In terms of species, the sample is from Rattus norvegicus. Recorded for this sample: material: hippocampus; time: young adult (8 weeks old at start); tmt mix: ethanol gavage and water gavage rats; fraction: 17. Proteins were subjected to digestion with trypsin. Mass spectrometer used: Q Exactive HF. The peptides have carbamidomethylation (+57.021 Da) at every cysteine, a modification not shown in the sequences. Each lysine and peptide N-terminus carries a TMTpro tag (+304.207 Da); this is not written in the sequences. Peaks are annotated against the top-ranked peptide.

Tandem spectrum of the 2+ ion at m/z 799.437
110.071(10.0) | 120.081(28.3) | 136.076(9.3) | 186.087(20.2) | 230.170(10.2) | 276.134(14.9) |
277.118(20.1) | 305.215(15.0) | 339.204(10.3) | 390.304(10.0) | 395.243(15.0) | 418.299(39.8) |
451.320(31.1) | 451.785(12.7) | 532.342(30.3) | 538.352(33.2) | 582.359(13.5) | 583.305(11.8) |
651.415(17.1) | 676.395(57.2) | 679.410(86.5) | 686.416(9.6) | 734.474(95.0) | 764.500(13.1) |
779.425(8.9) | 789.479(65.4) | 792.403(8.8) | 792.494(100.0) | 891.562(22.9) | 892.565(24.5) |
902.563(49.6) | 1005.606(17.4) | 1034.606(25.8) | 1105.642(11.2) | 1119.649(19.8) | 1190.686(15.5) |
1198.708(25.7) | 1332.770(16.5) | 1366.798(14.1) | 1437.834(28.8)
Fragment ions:
792.49: b4
679.41: b3
418.30: b1
532.34: b2
120.08: immonium F
892.57: b5 13C
891.56: b5
186.09: int AGG
277.12: y2-NH3
1119.65: b7
1005.61: b6
651.42: a3
1190.69: b8
305.22: intact tag
276.13: y2-H2O
764.50: a4
390.30: a1
Call: INFLVNNAGGQF
Conf.: near certain, 99%
Mods: only the fixed ones | Elemental formula: C67[13C]7H113N17[15N]2O20 | Intensity explained: 46% | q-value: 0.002 | Source protein: Peroxisomal trans-2-enoyl-CoA reductase (Pecr, Q9WVK3) | Position in protein: 101-112 | Cleavage: one end was not made by the enzyme | Residues the ladder does not order: G9-F12